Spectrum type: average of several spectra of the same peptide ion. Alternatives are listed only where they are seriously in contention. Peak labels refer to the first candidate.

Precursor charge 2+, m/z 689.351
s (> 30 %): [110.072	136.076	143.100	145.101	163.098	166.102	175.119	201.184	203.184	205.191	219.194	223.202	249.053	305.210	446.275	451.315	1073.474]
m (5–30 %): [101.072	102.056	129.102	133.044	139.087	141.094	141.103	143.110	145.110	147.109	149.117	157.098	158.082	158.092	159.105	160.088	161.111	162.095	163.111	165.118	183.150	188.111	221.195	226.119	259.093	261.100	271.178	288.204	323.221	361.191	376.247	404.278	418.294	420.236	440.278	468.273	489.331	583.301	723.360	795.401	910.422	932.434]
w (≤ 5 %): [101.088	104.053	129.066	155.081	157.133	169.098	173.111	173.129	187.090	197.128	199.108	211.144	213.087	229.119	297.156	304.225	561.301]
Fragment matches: 175.119: y1 +R, 288.204: y2 +L, 446.275: y4 +SA, 561.301: y5 +D, 795.401: y7 +SF, 910.422: y8 +D, 468.273: b1 +[iTRAQ8plex]-Y, 583.301: b2 +D, 932.434: b5 +SFD, 158.092: y1-NH3, 271.178: y2-NH3, 440.278: a1, 136.076: imm(Y), 305.210: cleaved tag
Best hit: [iTRAQ8plex]-YDSFDSALR
Confidence in the match: 0.99
Runners-up: none
PTMs: an iTRAQ 8-plex tag on the N-terminus | Calculated mass: 1376.6879 Da | Bonds covered: 6 of 8 | From protein: D-2-hydroxyglutarate dehydrogenase (ydiJ, P77748) | Residues whose order the peaks leave open: S3-F4, S6-A7

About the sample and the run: Taxon: Escherichia coli. Fragmentation used: HCD.